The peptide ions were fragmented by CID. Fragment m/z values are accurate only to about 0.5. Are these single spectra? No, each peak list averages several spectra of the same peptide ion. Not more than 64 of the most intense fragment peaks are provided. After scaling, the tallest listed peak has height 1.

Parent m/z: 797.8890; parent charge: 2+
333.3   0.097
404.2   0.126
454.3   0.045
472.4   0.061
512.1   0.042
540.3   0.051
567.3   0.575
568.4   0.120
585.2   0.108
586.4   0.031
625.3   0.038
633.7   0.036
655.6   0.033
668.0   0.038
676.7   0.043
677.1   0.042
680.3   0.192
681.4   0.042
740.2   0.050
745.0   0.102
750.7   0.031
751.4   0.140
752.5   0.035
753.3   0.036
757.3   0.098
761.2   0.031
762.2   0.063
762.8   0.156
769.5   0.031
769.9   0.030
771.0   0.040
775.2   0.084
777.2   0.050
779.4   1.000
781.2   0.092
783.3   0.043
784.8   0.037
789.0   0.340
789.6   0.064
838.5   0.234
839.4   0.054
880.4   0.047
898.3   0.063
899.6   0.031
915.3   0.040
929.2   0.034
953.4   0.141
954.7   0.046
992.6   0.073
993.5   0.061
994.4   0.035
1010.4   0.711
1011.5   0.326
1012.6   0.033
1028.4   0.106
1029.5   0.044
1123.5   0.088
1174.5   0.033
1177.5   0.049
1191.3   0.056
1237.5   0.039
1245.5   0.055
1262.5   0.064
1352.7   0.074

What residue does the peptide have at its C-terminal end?
R, that is, arginine.

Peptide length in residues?
Length: 15 residues.

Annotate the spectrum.
333.3: y3 +GTR | 404.2: y4 +A | 567.3: y5 +Y | 680.3: y6 +I | 751.4: y7 +A | 838.5: y8 +S | 953.4: y9 +D | 1010.4: y10 +G | 1123.5: y11 +L | 1237.5: y12 +N | 1352.7: y13 +D | 585.2: b5 | 757.3: b7 +GD | 915.3: b9 +SA | 1028.4: b10 +I | 1262.5: b12 +YA | 625.3: b6-17 | 740.2: b7-17 | 898.3: b9-17 | 1174.5: b11-17 | 1245.5: b12-17 | 789.0: precursor-18^2 | 568.4: y5 13C | 681.4: y6 13C | 752.5: y7 13C | 839.4: y8 13C | 1011.5: y10 13C | 1029.5: b10 13C

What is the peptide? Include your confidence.
IEDNLGDSAIYAGTR
Chance of being right: 99%

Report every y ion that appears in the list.
y3, y4, y5, y6, y7, y8, y9, y10, y11, y12 and y13.

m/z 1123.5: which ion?
m/z 1123.5 is labelled y11, which refers to the last 11 residues (LGDSAIYAGTR), charge 1+.

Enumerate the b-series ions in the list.
b5, b7, b9, b10 and b12.

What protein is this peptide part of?
Enolase 1-2 (eno102, Q8NKC2), residues 416 to 430.